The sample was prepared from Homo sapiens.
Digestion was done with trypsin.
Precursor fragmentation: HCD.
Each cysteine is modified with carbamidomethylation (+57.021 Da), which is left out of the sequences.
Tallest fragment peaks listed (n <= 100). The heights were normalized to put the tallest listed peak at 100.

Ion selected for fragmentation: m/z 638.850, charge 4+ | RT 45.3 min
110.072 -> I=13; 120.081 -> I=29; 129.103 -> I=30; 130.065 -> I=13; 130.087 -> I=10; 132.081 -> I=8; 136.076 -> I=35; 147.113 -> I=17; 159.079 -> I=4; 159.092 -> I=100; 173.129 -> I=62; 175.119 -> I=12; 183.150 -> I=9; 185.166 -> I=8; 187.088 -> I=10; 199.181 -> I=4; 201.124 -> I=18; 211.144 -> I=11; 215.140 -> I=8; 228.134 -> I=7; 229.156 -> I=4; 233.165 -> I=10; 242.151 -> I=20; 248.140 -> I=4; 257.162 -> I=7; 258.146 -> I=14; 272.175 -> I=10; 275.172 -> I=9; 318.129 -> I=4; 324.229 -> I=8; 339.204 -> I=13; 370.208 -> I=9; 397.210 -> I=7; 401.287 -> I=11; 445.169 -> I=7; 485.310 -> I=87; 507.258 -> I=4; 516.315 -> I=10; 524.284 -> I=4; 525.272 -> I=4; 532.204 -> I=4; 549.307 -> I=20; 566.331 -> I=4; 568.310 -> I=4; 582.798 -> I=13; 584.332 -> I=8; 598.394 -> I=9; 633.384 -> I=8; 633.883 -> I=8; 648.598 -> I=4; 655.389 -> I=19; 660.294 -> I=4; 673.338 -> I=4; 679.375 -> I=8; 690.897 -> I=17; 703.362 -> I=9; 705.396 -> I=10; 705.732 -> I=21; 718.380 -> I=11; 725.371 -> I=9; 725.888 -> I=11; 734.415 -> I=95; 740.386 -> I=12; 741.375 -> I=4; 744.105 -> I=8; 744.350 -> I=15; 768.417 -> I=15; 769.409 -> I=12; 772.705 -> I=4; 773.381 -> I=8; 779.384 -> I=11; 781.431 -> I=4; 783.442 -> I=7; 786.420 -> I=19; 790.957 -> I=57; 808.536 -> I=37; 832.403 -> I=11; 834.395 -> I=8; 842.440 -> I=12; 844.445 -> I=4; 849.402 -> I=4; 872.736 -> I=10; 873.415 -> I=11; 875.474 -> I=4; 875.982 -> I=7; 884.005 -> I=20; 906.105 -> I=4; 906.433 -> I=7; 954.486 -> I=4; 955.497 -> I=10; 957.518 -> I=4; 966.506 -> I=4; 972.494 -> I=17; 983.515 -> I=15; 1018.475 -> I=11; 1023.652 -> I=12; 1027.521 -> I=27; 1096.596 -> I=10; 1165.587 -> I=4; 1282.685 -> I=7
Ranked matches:
#1 LQQLTAMWLSDNQSKPLIPLQK | 0.90
Chemical formula: C115H190N30O33S
Monoisotopic mass: 2551.3832 Da
Matched intensity: 54%
Bonds covered: 13 of 21
Source protein: Erbin (ERBIN, Q96RT1)
Species: Homo sapiens
Order taken from the database: L1-Q2, L4-M7, N12-Q13, S14-K15, P16-L17, P19-L20
Annotated peaks:
ion	m/z
y1 +K	147.113
y2 +Q	275.172
y4 +PL	485.310
y5 +I	598.394
y7 +PL	808.536
y9 +SK	1023.652
y11^2 +NQ	633.384
y12^2 +D	690.897
y13^2 +S	734.415
y14^2 +L	790.957
b2 +LQ	242.151
b3 +Q	370.208
b7	786.420
b8 +W	972.494
y1-H2O	129.103
y1-NH3	130.087
y2-H2O	257.162
y2-NH3	258.146
b5-H2O	566.331
b7-H2O	768.417
b8-H2O	954.486
internal LS-CO	173.129
internal PL-CO	183.150
internal LS	201.124
internal PL	211.144
internal LT	215.140
internal MW	318.129
internal PLI	324.229
internal PLQ	339.204
internal SDNQ	445.169
imm W	159.092
y11^2 M+1	633.883